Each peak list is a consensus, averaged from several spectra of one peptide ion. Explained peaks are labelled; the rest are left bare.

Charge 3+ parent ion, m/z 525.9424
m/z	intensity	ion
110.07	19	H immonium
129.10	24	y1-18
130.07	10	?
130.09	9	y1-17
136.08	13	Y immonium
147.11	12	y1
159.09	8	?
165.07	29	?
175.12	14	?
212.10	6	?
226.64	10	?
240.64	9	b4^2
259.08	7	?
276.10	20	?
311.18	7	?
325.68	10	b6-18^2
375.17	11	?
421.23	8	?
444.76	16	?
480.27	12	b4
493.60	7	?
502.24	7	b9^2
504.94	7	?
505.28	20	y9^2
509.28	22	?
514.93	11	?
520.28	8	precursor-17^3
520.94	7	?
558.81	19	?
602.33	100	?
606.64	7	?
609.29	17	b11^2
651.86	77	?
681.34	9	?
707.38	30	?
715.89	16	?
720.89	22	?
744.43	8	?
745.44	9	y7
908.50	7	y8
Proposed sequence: SRVHSTYGN(deam)VDVLK, 99%
Modified residues: deamidation on N9
Elemental formula: C68H110N20O23
Calculated mass: 1574.8053 Da
Backbone bonds with an ion: 7 of 13
Source protein: Dimethyl sulfoxide reductase DmsA (dmsA, P18775)

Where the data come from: The specimen is from Escherichia coli. For these spectra the fragmentation method was HCD.